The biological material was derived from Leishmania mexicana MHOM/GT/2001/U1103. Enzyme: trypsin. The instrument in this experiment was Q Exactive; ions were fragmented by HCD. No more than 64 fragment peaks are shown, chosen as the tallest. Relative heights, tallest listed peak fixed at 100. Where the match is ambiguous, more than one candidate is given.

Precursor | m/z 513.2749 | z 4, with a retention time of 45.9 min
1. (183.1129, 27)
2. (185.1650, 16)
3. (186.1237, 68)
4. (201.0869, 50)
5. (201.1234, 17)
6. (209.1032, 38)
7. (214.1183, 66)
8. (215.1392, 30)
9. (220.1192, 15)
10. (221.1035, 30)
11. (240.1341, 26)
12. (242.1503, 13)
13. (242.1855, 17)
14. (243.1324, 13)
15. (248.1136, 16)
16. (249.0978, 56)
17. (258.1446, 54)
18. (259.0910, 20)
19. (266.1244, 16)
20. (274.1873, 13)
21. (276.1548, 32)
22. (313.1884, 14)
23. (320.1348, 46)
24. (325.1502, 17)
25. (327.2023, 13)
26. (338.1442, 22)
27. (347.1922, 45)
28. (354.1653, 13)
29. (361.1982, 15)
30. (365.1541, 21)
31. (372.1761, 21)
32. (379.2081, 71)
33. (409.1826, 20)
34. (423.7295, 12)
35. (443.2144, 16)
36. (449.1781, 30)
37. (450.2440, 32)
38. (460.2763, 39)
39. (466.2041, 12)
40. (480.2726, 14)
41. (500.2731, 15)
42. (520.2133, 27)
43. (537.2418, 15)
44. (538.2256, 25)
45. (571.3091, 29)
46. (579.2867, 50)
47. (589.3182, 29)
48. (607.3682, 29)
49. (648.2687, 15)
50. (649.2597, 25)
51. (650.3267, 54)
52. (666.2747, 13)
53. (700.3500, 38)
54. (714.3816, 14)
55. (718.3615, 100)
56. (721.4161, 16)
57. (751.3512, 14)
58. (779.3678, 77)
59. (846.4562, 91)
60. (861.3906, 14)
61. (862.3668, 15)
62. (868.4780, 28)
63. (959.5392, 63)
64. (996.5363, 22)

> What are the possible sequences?
1) LQHAEAEVNVLKEELAEK | 99%

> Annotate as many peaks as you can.
186.1237 (VN-CO internal); 201.0869 (AE internal); 209.1032 (HA internal); 214.1183 (VN internal); 215.1392 (EL-CO internal); 242.1503 (b2+); 242.1855 (LK internal); 243.1324 (EL internal); 258.1446 (y2-H2O+); 259.0910 (EE internal); 266.1244 (QH internal); 276.1548 (y2+); 313.1884 (VNV internal); 320.1348 (HAE-H2O internal); 327.2023 (NVL internal); 338.1442 (HAE internal); 347.1922 (y3+); 354.1653 (EEL-H2O internal); 361.1982 (b3-H2O+); 372.1761 (EEL internal); 379.2081 (b3+); 409.1826 (HAEA internal); 423.7295 (y7++); 443.2144 (EELA internal); 450.2440 (b4+); 460.2763 (y4+); 466.2041 (QHAE internal); 480.2726 (y8++); 500.2731 (LKEE internal); 571.3091 (y5-H2O+); 579.2867 (b5+); 589.3182 (y5+); 650.3267 (b6+); 700.3500 (y6-H2O+); 718.3615 (y6+); 779.3678 (b7+); 846.4562 (y7+); 959.5392 (y8+)

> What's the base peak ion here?
Peak at m/z 718.3615, assigned y6+: the last 6 residues (EELAEK), charge 1+.

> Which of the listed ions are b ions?
b2, b3, b4, b5, b6 and b7.

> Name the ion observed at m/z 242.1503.
m/z 242.1503: b2+, the first 2 residues (LQ), charge 1+.

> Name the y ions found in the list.
y2, y3, y4, y5, y6, y7 and y8.